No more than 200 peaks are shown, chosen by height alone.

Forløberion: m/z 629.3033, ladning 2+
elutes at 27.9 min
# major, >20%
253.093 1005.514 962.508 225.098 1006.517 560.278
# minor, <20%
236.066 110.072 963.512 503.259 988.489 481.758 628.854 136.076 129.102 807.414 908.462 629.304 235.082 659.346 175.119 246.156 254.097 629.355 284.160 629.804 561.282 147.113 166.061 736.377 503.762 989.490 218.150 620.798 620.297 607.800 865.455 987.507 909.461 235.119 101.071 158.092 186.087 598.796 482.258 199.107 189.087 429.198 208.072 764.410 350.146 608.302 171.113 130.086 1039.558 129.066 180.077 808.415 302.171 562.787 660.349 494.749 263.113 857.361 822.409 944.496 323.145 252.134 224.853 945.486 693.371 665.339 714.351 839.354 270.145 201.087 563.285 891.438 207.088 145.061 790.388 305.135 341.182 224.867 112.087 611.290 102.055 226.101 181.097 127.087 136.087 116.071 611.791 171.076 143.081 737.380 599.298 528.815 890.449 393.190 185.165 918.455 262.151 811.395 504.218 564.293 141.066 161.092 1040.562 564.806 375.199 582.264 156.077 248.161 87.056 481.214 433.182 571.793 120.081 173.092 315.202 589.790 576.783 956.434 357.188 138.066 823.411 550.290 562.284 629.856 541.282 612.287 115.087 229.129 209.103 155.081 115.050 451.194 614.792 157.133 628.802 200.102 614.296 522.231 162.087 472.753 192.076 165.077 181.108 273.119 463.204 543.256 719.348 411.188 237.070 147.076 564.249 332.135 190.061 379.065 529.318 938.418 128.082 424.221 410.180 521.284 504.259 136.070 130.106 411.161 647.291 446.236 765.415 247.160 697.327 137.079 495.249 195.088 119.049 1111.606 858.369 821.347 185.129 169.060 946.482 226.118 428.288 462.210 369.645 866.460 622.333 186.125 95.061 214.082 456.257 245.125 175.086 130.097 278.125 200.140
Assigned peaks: 110.072 H immonium, 112.087 R-NH3 immonium, 115.087 int. AA-CO, 143.081 int. AA, 155.081 int. TA-H2O, 158.092 y1-NH3, 171.113 int. PT-CO, 173.092 int. TA, 175.119 y1, 181.097 int. PT-H2O, 199.107 int. PT, 225.098 a2, 226.101 a2 isotope, 235.082 b2-H2O, 235.119 int. HP, 245.125 y2-NH3, 252.134 int. PTA-H2O, 253.093 b2, 254.097 b2 isotope, 262.151 y2, 270.145 int. PTA, 332.135 b3-H2O, 341.182 int. PTAA, 350.146 b3, 393.190 y3, 433.182 b4-H2O, 451.194 b4, 494.749 y9-NH3 2+, 495.249 y9-NH3 2+ isotope, 503.259 y9 2+, 503.762 y9 2+ isotope, 504.218 b5-H2O, 504.259 y9 2+ 2nd isotope, 522.231 b5, 562.787 y10-H2O 2+, 563.285 y10-H2O 2+ isotope, 571.793 y10 2+, 620.297 prec-H2O 2+, 620.798 prec-H2O 2+ isotope, 629.304 prec 2+, 629.804 prec 2+ isotope, 665.339 y5, 719.348 y6-NH3, 736.377 y6, 737.380 y6 isotope, 790.388 y7-NH3, 807.414 y7, 808.415 y7 isotope, 890.449 y8-H2O, 891.438 y8-NH3, 908.462 y8, 909.461 y8 isotope, 987.507 y9-H2O, 988.489 y9-NH3, 989.490 y9-NH3 isotope, 1005.514 y9, 1006.517 y9 isotope
Possible peptides:
- DHPTAATK(carb)MSR [likely]

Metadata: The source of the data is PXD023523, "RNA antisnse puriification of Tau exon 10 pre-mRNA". The sample was taken from Homo sapiens. The sample: strain: SH-SY5Y; material: cells; genotype: stably expressing Tau minigene; treatment: GAPDH mRNA probe pull-down (control); extract: RNA antisense purification after UV crosslinking. Peptides were produced with trypsin as the protease. For these measurements the instrument was Q Exactive HF and fragmentation was done by HCD.